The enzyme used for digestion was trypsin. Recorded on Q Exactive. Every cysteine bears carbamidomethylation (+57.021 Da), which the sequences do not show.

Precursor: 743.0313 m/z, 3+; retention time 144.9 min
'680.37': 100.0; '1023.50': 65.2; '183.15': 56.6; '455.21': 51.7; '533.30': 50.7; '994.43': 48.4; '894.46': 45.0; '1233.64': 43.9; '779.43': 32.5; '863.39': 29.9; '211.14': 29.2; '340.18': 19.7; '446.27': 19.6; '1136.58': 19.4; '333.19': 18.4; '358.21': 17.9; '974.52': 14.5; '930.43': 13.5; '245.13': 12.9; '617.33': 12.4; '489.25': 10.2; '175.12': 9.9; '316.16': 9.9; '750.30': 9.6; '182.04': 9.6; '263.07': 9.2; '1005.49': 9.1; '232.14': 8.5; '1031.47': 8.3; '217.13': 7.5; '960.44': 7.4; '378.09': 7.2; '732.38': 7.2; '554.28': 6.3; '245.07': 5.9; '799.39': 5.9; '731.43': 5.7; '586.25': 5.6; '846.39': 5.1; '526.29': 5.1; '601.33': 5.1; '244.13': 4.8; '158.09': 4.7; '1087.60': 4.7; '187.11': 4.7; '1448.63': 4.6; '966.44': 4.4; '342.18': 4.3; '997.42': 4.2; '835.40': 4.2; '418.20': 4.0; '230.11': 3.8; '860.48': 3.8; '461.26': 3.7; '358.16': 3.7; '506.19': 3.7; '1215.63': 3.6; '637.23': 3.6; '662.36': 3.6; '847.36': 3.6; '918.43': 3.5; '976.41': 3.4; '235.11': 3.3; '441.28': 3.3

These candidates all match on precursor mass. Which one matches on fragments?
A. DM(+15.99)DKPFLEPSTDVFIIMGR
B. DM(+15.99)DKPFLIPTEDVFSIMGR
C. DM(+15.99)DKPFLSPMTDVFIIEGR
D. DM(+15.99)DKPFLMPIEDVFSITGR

Best fit: D
Matched fragment ions of the b and y series: 8 for A, 7 for B, 7 for C and 18 for D.

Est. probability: 0.99
Peak annotations: 175.12 -> y1 +R; 232.14 -> y2 +G; 333.19 -> y3 +T; 446.27 -> y4 +I; 533.30 -> y5 +S; 680.37 -> y6 +F; 779.43 -> y7 +V; 894.46 -> y8 +D; 1023.50 -> y9 +E; 1136.58 -> y10 +I; 1233.64 -> y11 +P; 617.33 -> y16(3+); 263.07 -> b2 +DM(+15.99); 378.09 -> b3 +D; 506.19 -> b4 +K; 750.30 -> b6 +PF; 863.39 -> b7 +L; 994.43 -> b8 +M; 1448.63 -> b12; 158.09 -> y1-NH3; 316.16 -> y3-NH3; 662.36 -> y6-H2O; 1005.49 -> y9-H2O; 1215.63 -> y11-H2O; 799.39 -> b7-CH4SO; 930.43 -> b8-CH4SO; 976.41 -> b8-H2O; 835.40 -> a7; 966.44 -> a8; 183.15 -> internal PI-CO; 211.14 -> internal PI; 217.13 -> internal PF-CO; 235.11 -> internal FS; 244.13 -> internal DK; 245.07 -> internal ED; 245.13 -> internal PF; 340.18 -> internal PIE; 342.18 -> internal LMP; 358.16 -> internal IED; 358.21 -> internal PFL; 455.21 -> internal PIED; 489.25 -> internal PFLM; 554.28 -> internal PIEDV